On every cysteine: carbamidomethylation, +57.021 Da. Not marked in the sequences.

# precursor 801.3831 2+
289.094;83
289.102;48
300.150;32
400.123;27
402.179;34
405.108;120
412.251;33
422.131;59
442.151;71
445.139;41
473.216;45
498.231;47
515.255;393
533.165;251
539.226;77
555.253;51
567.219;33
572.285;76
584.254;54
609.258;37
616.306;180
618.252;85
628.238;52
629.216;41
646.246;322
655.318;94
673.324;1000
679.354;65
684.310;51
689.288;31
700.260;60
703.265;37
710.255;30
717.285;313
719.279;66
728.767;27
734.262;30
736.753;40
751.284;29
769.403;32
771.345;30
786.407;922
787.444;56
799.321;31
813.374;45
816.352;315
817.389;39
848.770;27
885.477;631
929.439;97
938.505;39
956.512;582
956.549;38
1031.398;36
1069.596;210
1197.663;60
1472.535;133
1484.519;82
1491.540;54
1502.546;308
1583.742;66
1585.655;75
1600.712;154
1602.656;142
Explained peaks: 673.324 -> y7+, 786.407 -> y8+, 885.477 -> y9+, 956.512 -> y10+, 515.255 -> y5+, 646.246 -> b5+, 816.352 -> b7+, 717.285 -> b6+, 533.165 -> b4+, 1069.596 -> y11+, 616.306 -> y6+, 405.108 -> b3+, 929.439 -> b8+, 655.318 -> y7-H2O+, 618.252 -> a5+, 289.094 -> internal CQ, 679.354 -> y13++, 1197.663 -> y12+, 700.260 -> b6-NH3+, 628.238 -> b5-H2O+, 498.231 -> y5-NH3+, 473.216 -> internal CQLA, 629.216 -> b5-NH3+, 938.505 -> y10-H2O+, 402.179 -> internal CQL, 412.251 -> internal QLAV, 689.288 -> a6+, 799.321 -> b7-NH3+
Candidate sequences: {"DECQLAVIGTPADGR": "99%"}
Modifications: only the fixed ones | Formula: C65H108N20O25S | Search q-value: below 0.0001

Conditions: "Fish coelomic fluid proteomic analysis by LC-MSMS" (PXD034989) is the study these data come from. The digest was prepared with trypsin. Instrument | timsTOF Pro.